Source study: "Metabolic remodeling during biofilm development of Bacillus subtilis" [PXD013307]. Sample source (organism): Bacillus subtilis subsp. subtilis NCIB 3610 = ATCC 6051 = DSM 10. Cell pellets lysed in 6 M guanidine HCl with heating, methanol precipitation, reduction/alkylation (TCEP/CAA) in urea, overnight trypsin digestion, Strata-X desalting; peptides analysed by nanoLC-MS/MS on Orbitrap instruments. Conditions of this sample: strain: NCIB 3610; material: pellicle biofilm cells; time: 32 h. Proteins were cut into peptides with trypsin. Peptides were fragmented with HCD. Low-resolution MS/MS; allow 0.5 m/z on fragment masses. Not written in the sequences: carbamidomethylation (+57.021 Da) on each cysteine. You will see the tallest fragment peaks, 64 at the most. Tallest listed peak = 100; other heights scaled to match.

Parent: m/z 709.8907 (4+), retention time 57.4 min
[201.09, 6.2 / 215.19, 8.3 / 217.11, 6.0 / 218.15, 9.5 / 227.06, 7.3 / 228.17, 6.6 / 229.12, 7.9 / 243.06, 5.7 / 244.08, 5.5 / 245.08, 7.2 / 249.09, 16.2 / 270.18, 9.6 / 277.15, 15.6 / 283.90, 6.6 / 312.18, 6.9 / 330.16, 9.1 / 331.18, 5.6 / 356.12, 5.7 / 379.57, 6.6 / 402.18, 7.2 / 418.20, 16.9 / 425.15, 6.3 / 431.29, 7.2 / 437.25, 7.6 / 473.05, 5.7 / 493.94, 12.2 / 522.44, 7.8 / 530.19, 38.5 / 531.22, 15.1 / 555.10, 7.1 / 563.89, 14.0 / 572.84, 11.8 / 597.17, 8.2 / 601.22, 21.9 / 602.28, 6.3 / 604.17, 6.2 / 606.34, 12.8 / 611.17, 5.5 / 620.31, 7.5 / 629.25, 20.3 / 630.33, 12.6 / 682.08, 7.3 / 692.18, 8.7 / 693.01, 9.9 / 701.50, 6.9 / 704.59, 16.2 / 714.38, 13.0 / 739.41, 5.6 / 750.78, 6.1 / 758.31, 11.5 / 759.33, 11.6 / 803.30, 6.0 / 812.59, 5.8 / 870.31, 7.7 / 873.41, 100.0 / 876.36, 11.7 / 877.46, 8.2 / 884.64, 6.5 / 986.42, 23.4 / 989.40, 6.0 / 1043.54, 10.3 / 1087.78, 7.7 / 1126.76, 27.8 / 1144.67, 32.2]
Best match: LYVLDPHLAVQPSGVAGELYIAGAGVAR
Match confidence: 90%
Calculated monoisotopic mass: 2835.5283 Da
Precursor mass error: +1.9 ppm
Share of listed intensity explained: 20%
Bonds covered: 7 of 27
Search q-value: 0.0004
Measured neutral mass: 2835.534 Da
Order not shown by the fragments: L1-Y2, V3-D5, H7-Y20, G23-A24, G25-R28
Annotated peaks: 229.12 y2-NH3+; 249.09 a2+; 277.15 b2+; 402.18 y4+; 530.19 y6+; 531.22 y6+ isotope; 601.22 y7+; 602.28 y7+ isotope; 604.17 b5+; 701.50 b6+; 714.38 y8+